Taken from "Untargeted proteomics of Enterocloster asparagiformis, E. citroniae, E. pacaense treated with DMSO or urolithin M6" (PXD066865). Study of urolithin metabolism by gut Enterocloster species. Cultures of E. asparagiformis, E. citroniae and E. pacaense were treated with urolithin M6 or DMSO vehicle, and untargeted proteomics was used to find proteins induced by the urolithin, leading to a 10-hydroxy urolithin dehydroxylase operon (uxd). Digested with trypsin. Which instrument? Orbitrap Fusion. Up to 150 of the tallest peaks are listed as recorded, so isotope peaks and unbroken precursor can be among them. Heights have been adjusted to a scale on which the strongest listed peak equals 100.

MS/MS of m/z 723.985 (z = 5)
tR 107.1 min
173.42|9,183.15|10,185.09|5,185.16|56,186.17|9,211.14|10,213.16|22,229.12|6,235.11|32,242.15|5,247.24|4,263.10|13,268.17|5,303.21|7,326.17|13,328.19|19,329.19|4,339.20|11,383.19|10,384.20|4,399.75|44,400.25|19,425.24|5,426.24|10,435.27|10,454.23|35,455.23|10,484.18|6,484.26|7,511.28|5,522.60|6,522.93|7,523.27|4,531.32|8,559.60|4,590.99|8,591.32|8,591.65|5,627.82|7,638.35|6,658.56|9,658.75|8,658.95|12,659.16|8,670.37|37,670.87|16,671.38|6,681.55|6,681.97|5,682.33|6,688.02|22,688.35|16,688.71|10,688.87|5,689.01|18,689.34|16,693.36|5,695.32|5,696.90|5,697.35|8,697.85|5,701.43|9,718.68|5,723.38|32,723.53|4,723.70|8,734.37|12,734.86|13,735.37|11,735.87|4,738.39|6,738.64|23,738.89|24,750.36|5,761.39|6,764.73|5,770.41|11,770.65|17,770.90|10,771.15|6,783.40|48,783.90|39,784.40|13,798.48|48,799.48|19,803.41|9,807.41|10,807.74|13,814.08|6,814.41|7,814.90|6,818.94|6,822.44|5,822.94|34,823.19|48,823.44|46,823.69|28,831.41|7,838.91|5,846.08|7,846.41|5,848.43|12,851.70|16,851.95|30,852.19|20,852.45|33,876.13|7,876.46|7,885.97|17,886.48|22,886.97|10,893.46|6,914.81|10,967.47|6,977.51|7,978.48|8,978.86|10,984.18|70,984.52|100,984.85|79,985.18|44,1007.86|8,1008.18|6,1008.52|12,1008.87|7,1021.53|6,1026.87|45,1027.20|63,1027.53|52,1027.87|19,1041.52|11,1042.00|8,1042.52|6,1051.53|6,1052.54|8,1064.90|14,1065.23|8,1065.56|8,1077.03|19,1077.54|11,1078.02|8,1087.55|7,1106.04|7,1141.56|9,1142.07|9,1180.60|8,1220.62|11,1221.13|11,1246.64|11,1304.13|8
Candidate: VIDPLGAPIDGKGPIASEDYRPIENEAPGIIDRK
P(correct): 90%
Modified residues: none | Molecular formula: C160H259N43O52 | Explained intensity: 42% | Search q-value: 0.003 | Taxon: [Clostridium] asparagiforme | Precursor neutral mass: 3614.889 Da
Identified fragments: 984.52 is y27³⁺+i, 984.85 is y27³⁺+2i, 984.18 is y27³⁺, 1027.20 is y29³⁺+i, 185.16 is a2, 1027.53 is y29³⁺+2i, 798.48 is y7, 1026.87 is y29³⁺, 399.75 is y7²⁺, 985.18 is y27³⁺+3i, 454.23 is internal PIEN, 213.16 is b2, 886.48 is y15²⁺+i, 1027.87 is y29³⁺+3i, 799.48 is y7+i, 328.19 is b3, 400.25 is y7²⁺+i, 885.97 is y15²⁺, 326.17 is internal IDP, 1221.13 is y22²⁺+i, 1220.62 is y22²⁺, 339.20 is internal PLGA, 455.23 is internal PIEN+i, 383.19 is internal DPLG, 435.27 is y8²⁺, 186.17 is a2+i, 701.43 is y6, 590.99 is y15³⁺, 1007.86 is y28³⁺, 531.32 is y4, 303.21 is y2, 1051.53 is y18²⁺, 814.08 is y22³⁺, 268.17 is internal PLG, 242.15 is internal LGA, 425.24 is b4, 329.19 is b3+i, 384.20 is internal DPLG+i